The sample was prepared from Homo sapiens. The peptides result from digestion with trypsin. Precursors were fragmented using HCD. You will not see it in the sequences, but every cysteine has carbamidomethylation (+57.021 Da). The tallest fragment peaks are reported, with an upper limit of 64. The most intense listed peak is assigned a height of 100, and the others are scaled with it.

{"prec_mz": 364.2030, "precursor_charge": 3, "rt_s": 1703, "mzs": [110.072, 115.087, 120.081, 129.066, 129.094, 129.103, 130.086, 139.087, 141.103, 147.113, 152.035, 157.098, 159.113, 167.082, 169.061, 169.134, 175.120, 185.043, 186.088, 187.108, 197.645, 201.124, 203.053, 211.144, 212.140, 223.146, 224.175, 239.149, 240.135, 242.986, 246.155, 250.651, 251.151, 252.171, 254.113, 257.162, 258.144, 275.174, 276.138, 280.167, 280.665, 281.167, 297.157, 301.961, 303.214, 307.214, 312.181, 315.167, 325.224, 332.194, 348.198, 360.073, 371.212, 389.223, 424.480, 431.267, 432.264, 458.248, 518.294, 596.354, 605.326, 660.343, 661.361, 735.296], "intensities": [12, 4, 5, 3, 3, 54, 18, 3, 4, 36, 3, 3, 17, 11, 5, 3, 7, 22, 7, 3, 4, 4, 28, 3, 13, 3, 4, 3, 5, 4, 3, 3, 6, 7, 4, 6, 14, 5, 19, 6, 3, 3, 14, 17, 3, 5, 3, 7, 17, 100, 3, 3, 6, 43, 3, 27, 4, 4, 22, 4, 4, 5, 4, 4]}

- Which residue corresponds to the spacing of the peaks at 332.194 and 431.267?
  The gap equals 99.073 and corresponds to valine (V), which has a residue mass of 99.068.

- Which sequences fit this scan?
  - M(+15.99)KLPSSVGQK | 99%

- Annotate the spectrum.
  * 332.194 = y3
* 129.103 = y1-18
* 389.223 = b3
* 147.113 = y1
* 431.267 = y4
* 518.294 = y5
* 276.138 = b2
* 130.086 = y1-17
* 159.113 = internal SV-28
* 325.224 = b3-64
* 258.144 = y2-17
* 212.140 = b2-64
* 315.167 = y3-17
* 186.088 = internal GQ
* 257.162 = y2-18
* 371.212 = b3-18
* 275.174 = y2
* 660.343 = b6
* 605.326 = y6
* 187.108 = internal SV
* 157.098 = internal VG
* 211.144 = internal LP

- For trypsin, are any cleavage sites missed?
  Missed cleavages: 1; C-terminal to K2.

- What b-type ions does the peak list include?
  b2, b3 and b6.

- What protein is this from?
  DNA methyltransferase 1-associated protein 1 (DMAP1, Q9NPF5), residues 327 to 336.